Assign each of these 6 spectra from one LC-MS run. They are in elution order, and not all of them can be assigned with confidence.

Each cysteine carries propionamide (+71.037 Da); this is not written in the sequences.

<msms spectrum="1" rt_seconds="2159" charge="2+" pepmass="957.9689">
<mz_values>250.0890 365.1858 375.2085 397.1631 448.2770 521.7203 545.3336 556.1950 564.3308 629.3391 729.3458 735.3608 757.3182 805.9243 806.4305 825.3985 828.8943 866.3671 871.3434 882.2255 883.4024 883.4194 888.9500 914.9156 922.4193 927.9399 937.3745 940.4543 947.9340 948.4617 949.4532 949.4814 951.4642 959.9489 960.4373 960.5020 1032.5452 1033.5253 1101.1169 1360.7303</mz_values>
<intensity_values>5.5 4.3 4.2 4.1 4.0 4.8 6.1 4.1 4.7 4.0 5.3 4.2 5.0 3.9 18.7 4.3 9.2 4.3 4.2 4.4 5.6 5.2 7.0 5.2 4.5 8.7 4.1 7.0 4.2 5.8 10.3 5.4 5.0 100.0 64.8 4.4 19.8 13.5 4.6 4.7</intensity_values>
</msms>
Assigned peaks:
448.2770: y4
545.3336: y5
806.4305: y7
1032.5452: y9
1360.7303: y12
883.4024: b7
866.3671: b7-NH3
949.4532: precursor-NH3++
Sequence: CEHNLSKPEFNPTSIK (fairly high)
Mods: only the fixed ones | Theoretical neutral mass: 1913.9305 Da | Precursor error: -3.8 ppm | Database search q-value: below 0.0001 | From protein: Dynactin subunit 4 (DCTN4, Q9UJW0) | Organism: Homo sapiens

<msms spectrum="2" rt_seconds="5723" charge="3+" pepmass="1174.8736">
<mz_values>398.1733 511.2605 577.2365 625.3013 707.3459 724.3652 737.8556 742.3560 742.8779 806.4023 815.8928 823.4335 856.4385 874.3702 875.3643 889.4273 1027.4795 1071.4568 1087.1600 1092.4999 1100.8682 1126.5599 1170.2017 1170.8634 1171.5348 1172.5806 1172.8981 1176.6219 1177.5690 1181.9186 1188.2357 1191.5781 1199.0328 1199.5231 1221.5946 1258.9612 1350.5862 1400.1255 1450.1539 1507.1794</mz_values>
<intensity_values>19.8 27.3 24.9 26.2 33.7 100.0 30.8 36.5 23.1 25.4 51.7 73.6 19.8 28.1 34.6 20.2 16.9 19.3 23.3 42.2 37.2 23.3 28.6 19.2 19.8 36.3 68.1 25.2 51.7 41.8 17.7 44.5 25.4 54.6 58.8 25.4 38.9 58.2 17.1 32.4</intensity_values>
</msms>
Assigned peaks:
856.4385: y8
737.8556: y14++
1199.0328: y22++
1350.5862: y25++
1400.1255: y26++
398.1733: b3
511.2605: b4
625.3013: b5
724.3652: b6
823.4335: b7
1027.4795: b9
1126.5599: b10
707.3459: b6-NH3
806.4023: b7-NH3
Sequence: YAYLNVVGM(+15.99)VGSIDNDFCGTDMTIGTDSALHR (fairly high)
Mods: oxidation on M9 | Theoretical neutral mass: 3521.5901 Da | Precursor error: +2.5 ppm | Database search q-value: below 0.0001 | From protein: ATP-dependent 6-phosphofructokinase, platelet type (PFKP, Q01813) | Organism: Homo sapiens

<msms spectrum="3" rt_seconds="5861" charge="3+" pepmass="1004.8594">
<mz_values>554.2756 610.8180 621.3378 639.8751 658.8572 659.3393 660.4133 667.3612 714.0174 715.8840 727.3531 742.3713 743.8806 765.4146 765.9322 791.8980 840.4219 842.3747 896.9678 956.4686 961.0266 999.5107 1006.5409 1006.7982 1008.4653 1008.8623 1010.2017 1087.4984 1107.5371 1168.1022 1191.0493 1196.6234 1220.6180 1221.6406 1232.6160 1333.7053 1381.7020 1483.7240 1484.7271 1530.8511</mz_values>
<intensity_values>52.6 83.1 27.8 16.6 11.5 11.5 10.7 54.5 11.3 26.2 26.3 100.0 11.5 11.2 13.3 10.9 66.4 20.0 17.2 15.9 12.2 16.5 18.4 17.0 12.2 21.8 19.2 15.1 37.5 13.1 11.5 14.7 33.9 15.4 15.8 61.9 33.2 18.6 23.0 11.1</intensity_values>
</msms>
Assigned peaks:
1220.6180: y10
610.8180: y10++
1333.7053: y11
667.3612: y11++
715.8840: y12++
791.8980: b14++
840.4219: b15++
896.9678: b16++
961.0266: b17++
658.8572: y11-NH3++
1087.4984: b10-H2O
1168.1022: b20-H2O++
Sequence: FSQELLSNGELNHLPLKERM(+15.99)VEIGSR (low)

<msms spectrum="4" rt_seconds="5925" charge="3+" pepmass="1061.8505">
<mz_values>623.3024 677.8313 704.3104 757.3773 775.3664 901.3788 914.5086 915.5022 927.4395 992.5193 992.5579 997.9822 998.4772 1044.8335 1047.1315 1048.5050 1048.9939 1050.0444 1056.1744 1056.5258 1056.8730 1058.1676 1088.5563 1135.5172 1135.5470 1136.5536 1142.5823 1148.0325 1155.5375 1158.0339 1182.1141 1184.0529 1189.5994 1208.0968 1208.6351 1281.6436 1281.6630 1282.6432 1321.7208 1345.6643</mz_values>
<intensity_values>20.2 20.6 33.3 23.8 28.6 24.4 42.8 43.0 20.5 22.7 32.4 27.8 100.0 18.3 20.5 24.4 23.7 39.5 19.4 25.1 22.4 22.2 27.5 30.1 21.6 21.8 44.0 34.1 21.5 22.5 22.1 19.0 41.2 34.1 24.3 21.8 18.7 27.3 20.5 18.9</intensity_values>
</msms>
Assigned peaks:
914.5086: y9
1088.5563: y10
1189.5994: y11
1345.6643: y23++
901.3788: b7
997.9822: b16++
1048.5050: b17++
1135.5172: b18++
1184.0529: b19++
1056.1744: precursor-NH3+++
Sequence: SKDYEFMWNPHLGYILTCPSNLGTGLR (low)

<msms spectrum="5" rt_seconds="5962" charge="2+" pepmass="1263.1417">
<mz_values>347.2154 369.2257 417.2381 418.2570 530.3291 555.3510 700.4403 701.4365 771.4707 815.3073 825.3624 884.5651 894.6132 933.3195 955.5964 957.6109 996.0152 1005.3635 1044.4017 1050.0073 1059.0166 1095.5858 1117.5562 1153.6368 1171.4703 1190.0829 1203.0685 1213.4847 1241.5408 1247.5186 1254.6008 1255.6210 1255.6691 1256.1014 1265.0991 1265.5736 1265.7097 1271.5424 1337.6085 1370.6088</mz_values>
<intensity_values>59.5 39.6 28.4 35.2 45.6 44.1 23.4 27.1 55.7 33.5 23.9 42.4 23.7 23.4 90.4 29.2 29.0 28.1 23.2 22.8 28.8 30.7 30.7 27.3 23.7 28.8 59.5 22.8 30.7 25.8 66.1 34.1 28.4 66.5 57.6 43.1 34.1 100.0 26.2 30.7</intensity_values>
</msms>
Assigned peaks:
417.2381: y4
530.3291: y5
700.4403: y7
771.4707: y8
884.5651: y9
955.5964: y10
815.3073: b6
1171.4703: b9
1254.6008: precursor-NH3++
Sequence: YCTFNDDIQGTAAVALAGLLAAQK (fairly high)
Mods: only the fixed ones | Theoretical neutral mass: 2524.2632 Da | Precursor error: +2.2 ppm | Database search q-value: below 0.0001 | From protein: NAD-dependent malic enzyme, mitochondrial (ME2, P23368) | Organism: Homo sapiens

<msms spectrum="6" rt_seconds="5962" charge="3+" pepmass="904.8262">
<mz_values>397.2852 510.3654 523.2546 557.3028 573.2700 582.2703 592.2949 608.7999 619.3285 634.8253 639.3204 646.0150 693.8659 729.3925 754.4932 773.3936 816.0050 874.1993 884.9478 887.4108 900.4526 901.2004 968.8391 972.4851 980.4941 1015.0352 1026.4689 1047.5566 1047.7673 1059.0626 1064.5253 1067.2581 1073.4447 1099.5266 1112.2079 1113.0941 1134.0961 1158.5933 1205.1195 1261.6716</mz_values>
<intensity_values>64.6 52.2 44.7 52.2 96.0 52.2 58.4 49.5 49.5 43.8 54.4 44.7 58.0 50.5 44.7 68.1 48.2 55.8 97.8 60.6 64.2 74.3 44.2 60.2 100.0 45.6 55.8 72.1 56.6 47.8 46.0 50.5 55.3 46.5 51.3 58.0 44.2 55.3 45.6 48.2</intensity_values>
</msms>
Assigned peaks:
1026.4689: y8
582.2703: y9++
980.4941: y16++
1158.5933: y19++
397.2852: b4
510.3654: b5
573.2700: y9-H2O++
Sequence: VLALLDKPPFLTQLHSCFQTVDR (low)

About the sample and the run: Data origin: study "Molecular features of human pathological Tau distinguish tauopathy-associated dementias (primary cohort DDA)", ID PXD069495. Sample source (organism): Homo sapiens. Recorded for this sample: material: cerebral cortex; clinical group: chronic traumatic encephalopathy; extract: sarkosyl-insoluble fraction. Protein digestion was performed with trypsin. Instrument: timsTOF Pro.